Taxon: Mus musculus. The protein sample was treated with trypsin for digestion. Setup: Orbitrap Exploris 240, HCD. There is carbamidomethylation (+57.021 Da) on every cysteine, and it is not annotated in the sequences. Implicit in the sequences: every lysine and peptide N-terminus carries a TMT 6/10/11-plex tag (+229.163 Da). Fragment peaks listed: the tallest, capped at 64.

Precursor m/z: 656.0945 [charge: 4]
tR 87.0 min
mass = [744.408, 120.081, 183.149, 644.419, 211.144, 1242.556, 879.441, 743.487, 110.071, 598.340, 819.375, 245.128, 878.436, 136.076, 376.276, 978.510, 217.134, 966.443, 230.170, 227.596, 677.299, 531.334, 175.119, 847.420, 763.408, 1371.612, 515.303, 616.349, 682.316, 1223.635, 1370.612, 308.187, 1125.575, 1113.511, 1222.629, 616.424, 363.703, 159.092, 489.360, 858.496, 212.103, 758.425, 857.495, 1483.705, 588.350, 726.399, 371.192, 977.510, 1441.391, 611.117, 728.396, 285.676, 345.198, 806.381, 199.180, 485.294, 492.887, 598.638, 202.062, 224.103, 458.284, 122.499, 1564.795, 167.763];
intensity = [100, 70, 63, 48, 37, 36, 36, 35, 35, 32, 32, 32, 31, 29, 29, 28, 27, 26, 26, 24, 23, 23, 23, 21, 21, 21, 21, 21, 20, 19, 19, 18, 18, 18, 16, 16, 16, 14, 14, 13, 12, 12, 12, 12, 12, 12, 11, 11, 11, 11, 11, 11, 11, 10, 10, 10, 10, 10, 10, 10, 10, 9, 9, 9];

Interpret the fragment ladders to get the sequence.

The precursor at m/z 656.0945, charge 4+, has a neutral mass of 2620.349 Da.

Here is the y series, read from the C-terminus and starting from water plus a proton (19.018):
y1 175.119: +156.101 = R
y? 682.316: +507.197 = a stretch of undetermined residues
y? 819.375: +137.059 = H
y? 966.443: +147.068 = F
y? 1113.511: +147.068 = F
y? 1242.556: +129.045 = E
y? 1370.612: +128.056 = Q
y? 1483.705: +113.093 = L/I
The whole peptide (MH+) lies 1137.65 above the last y ion, matching a stretch of undetermined residues

We read the b series from the N-terminus, starting from a proton (1.007):
b1 345.198: +344.191 = D with the terminal +229.16
b2 458.284: +113.086 = L/I
b3 515.303: +57.019 = G
b4 616.349: +101.046 = T
b5 744.408: +128.059 = Q
b6 857.495: +113.087 = L/I

Across the two ladders, b 857.495 to the complement of y 1483.705: 281.16 = a stretch of undetermined residues

These singly charged ions give only part of the sequence: DLGTQL{281.16}LQEFFH{507.197}R. Mass does not tell L from I, so L stands for either.

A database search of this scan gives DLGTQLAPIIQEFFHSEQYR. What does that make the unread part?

281.16 Da is API, whose residues add up to 281.174.
507.197 Da is SEQY, whose residues add up to 507.197.
The whole peptide comes to 2620.349 Da, against 2620.349 measured.

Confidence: 99%
Fragment assignments: immonium H at 110.071, immonium F at 120.081, immonium Y at 136.076, y1 at 175.119, internal PI-CO at 183.149, internal PI at 211.144, intact tag at 230.170, b1 at 345.198, internal IQE at 371.192, b2 at 458.284, b3 at 515.303, b4-H2O at 598.340, b4 at 616.349, y10-NH3 2+ at 677.299, y5 at 682.316, b5-H2O at 726.399, internal PIIQEF at 728.396, b5 at 744.408, y6 at 819.375, y13 2+ at 847.420, b6 at 857.495, b6 isotope at 858.496, y7 at 966.443, y8 at 1113.511, y9 at 1242.556, y10 at 1370.612, y10 isotope at 1371.612, y11 at 1483.705
Apparently also in the isolation window: LTSLVPFVDAFQLER, charge 3, m/z 655.37; its peaks: b3 at 531.334, b4 at 644.419, b5 at 743.487, y6 at 763.408, y7 at 878.436, y8 at 977.510